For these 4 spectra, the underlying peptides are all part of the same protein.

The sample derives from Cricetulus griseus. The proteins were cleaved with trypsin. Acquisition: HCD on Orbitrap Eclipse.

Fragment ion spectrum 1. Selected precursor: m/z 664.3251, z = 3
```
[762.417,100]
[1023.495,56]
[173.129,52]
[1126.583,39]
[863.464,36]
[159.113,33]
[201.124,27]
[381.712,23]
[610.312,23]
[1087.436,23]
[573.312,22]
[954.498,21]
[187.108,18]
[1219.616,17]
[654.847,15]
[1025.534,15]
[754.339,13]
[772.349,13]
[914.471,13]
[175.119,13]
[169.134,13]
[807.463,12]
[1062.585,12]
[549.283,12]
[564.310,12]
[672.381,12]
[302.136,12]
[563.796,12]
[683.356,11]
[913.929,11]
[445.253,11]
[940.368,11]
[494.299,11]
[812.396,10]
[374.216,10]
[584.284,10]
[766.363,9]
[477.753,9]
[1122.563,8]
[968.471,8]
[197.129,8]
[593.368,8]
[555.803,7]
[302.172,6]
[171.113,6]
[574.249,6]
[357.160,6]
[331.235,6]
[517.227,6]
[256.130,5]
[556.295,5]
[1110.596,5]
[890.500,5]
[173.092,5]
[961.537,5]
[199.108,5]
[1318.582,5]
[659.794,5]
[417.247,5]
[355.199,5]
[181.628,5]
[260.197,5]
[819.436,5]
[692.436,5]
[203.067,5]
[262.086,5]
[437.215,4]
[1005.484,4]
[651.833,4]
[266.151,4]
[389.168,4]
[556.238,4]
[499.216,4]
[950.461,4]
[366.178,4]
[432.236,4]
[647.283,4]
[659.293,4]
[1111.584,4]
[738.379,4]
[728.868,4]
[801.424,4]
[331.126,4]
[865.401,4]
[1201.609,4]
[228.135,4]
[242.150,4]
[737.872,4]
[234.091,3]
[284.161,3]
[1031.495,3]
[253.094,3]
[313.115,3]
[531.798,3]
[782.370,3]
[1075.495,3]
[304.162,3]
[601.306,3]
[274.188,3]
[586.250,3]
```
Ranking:
#1 SVDSQGPTPVC(cam)TPTFLER - 0.99
Marked peaks:
159.113 a2
169.134 PV-CO internal
171.113 PT-CO internal
175.119 y1
187.108 b2
197.129 PV internal
199.108 PT internal
203.067 DS internal
234.091 C(cam)T-CO internal
256.130 GPT internal
262.086 C(cam)T internal
302.136 b3
304.162 y2
313.115 DSQ-H2O internal
331.126 DSQ internal
357.160 PVC(cam) internal
381.712 y6++
389.168 b4
417.247 y3
432.236 y7++
499.216 b5-H2O
517.227 b5
556.238 b6-H2O
564.310 y4
574.249 b6
601.306 y10-H2O++
610.312 y10++
651.833 y11-H2O++
728.868 y13-H2O++
737.872 y13++
738.379 y13++ M+1
754.339 b8-H2O
762.417 y6
772.349 b8
863.464 y7
950.461 b10-H2O
968.471 b10
1005.484 y8-H2O
1023.495 y8
1122.563 y9
1201.609 y10-H2O
1219.616 y10
Looks chimeric with: HDIAFVEFDNEVQAGAAR (3+), giving b2 253.094, b3 366.178, y4 374.216, b4 437.215, y5 445.253, y6 573.312, b5 584.284, y7 672.381, b6 683.356, y8 801.424, b7 812.396

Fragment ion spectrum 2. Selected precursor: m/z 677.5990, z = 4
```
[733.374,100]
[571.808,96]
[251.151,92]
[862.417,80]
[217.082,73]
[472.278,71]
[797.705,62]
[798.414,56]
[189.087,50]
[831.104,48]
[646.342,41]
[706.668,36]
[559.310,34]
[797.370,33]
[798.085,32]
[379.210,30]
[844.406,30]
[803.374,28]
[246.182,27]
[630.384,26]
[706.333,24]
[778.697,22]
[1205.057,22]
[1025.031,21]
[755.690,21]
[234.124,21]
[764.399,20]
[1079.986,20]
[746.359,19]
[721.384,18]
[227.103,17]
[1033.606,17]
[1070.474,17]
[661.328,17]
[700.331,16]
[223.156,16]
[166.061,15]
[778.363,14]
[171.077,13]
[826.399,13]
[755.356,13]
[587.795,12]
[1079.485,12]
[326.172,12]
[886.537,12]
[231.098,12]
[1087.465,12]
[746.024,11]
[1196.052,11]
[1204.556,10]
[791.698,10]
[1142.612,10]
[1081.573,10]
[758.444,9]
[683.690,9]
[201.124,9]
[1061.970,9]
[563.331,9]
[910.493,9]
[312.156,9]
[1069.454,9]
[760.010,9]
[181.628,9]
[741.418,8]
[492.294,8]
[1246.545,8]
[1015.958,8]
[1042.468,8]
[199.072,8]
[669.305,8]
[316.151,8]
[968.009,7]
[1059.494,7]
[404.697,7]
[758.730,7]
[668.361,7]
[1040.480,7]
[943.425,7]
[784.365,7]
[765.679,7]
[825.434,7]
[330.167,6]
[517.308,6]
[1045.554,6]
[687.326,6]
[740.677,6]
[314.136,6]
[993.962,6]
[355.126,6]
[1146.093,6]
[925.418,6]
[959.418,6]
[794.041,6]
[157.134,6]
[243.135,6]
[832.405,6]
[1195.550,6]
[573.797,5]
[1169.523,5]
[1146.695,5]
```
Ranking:
#1 SEVTEINDSKDDEVIFKQPVSTVK - 0.99
Marked peaks:
189.087 a2
199.072 b2-H2O
217.082 b2
246.182 y2
312.156 EVT-H2O internal
316.151 b3
330.167 EVT internal
517.308 y9++
630.384 y6
683.690 y18+++
721.384 y19+++
741.418 y7-NH3
755.356 b7-H2O
758.444 y7
764.399 y20+++
798.085 y21+++
798.414 y21+++ M+1
831.104 y22+++
886.537 y8
910.493 y16++
968.009 y17++
1025.031 y18++
1033.606 y9
1081.573 y19++
1146.093 y20++
1146.695 y10

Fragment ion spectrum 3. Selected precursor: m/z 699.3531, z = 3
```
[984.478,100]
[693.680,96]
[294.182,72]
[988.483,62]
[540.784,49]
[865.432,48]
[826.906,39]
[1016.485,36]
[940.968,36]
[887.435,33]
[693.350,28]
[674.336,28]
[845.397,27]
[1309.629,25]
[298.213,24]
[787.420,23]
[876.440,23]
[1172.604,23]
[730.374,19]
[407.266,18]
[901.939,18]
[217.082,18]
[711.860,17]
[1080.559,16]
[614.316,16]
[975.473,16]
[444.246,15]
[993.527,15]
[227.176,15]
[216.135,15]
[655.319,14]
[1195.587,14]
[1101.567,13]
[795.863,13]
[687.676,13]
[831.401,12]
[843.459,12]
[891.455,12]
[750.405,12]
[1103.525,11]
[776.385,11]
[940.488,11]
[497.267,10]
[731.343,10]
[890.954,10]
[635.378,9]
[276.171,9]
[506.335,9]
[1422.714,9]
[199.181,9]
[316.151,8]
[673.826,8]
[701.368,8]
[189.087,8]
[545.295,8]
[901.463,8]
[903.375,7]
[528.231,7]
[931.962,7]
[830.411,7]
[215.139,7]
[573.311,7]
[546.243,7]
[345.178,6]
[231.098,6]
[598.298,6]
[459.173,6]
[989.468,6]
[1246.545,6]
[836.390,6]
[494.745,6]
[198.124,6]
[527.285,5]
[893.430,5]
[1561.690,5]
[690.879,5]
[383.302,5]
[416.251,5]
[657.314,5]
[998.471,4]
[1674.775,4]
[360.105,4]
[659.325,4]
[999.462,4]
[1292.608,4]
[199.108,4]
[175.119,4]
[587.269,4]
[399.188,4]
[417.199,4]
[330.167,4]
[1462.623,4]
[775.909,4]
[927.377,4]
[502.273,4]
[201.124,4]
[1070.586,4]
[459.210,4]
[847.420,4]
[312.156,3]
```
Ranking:
#1 KSEVTEINDSKDDEVIFK - 0.99
Marked peaks:
189.087 SE-CO internal
198.124 b2-H2O
199.108 b2-NH3
201.124 VT internal
216.135 b2
217.082 SE internal
231.098 TE internal
276.171 y2-H2O
294.182 y2
312.156 EVT-H2O internal
316.151 SEV internal
330.167 EVT internal
345.178 b3
360.105 DDE internal
407.266 y3
416.251 a4
417.199 SEVT internal
444.246 b4
459.173 DDEV internal
459.210 EVTE internal
497.267 y8++
506.335 y4
527.285 b5-H2O
540.784 y9++
545.295 b5
598.298 y10++
635.378 y5
655.319 y11++
657.314 b6-NH3
673.826 b12++
674.336 b6
693.350 precursor-H2O+++
693.680 precursor-NH3+++
711.860 y12++
731.343 b13++
750.405 y6
776.385 y13++
787.420 b7
795.863 b14++
826.906 y14++
836.390 b15-H2O++
845.397 b15++
847.420 y7-H2O
865.432 y7
876.440 y15++
893.430 b16-NH3++
901.463 b8
901.939 b16++
931.962 y16-H2O++
940.968 y16++
975.473 b17++
984.478 y17++
993.527 y8
999.462 b9-NH3
1016.485 b9
1080.559 y9
1103.525 b10
1195.587 y10
1292.608 y11-NH3
1309.629 y11
1422.714 y12
Looks chimeric with: LLAITGEQAQQAR (2+), giving y1 175.119, b2 227.176, b3 298.213, y4 502.273, y5 573.311, y6 701.368, y7 830.411, y8 887.435, y9 988.483, y10 1101.567, y11 1172.604

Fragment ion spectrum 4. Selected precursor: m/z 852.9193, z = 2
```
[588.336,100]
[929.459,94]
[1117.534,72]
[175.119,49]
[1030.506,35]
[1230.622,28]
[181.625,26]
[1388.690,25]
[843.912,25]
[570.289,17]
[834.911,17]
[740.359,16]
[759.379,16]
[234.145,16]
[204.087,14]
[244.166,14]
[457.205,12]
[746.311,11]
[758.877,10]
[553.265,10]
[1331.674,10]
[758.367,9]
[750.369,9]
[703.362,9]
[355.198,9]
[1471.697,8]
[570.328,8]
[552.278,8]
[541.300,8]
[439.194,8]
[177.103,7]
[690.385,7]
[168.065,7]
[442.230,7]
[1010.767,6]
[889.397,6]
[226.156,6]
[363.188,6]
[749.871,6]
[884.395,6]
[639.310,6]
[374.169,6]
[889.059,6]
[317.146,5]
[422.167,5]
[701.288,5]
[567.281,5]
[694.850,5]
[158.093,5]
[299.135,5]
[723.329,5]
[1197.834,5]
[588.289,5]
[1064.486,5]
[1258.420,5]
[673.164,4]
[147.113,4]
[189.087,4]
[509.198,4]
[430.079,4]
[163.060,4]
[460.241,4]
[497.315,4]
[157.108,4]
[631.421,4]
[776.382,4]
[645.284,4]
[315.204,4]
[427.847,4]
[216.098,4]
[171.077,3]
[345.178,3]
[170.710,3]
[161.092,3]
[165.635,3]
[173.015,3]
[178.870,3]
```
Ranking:
#1 TSQGTLSTPEDPKESK - 0.99
Marked peaks:
147.113 y1
161.092 a2
171.077 b2-H2O
189.087 b2
216.098 SQ internal
226.156 PK internal
234.145 y2
299.135 b3-H2O
317.146 b3
345.178 y3-H2O
355.198 PKE internal
363.188 y3
374.169 b4
442.230 PKES internal
457.205 b5-H2O
567.281 PEDPK internal
570.289 b6-H2O
570.328 y5-H2O
588.336 y5
694.850 y13++
703.362 y6
749.871 y14-H2O++
750.369 y14-NH3++
758.367 b8-H2O
758.877 y14++
759.379 y14++ M+1
776.382 b8
843.912 precursor-H2O++
929.459 y8
1030.506 y9
1117.534 y10
1230.622 y11
1331.674 y12
1388.690 y13
1471.697 b14

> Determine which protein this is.
MKI67 FHA domain-interacting nucleolar phosphoprotein (Nifk, G3H134).

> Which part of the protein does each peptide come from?
TSQGTLSTPEDPKESK (197-212), SVDSQGPTPVCTPTFLER (254-271), KSEVTEINDSKDDEVIFK (273-290), SEVTEINDSKDDEVIFKQPVSTVK (274-297).

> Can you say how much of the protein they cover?
A total of 59 of 321 residues (18%).